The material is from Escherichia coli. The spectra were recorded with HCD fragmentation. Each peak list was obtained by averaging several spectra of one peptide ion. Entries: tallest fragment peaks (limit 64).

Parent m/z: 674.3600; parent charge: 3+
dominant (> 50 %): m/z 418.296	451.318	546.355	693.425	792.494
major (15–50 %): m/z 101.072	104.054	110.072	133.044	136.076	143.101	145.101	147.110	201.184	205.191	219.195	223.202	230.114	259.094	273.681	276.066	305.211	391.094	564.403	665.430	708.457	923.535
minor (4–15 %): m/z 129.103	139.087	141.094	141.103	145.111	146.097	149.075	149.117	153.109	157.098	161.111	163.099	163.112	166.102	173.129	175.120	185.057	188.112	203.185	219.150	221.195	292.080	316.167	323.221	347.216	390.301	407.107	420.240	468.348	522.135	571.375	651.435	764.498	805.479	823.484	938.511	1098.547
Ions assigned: 451.318 y1 | 564.403 y2 | 651.435 y3 | 708.457 y4 | 823.484 y5 | 938.511 y6 | 1098.547 y7 | 418.296 b1 | 546.355 b2 | 693.425 b3 | 792.494 b4 | 923.535 b5 | 805.479 y5-H2O | 390.301 a1 | 665.430 a3 | 764.498 a4 | 276.066 C[Carbamidomethyl]D internal | 292.080 MC[Carbamidomethyl] internal | 391.094 C[Carbamidomethyl]DD internal | 407.107 MC[Carbamidomethyl]D internal | 522.135 MC[Carbamidomethyl]DD internal | 101.072 Imm-Q | 104.054 Imm-M | 133.044 Imm-C(cam) | 305.211 tag ion
Sequence: [iTRAQ8plex]-IQFVMC[Carbamidomethyl]DDGSLK[iTRAQ8plex]
Confidence in the match: confident
PTMs: an iTRAQ 8-plex tag on the N-terminus, carbamidomethylation on C6 and an iTRAQ 8-plex tag on K12
Matched intensity: 58%
Order taken from the database: none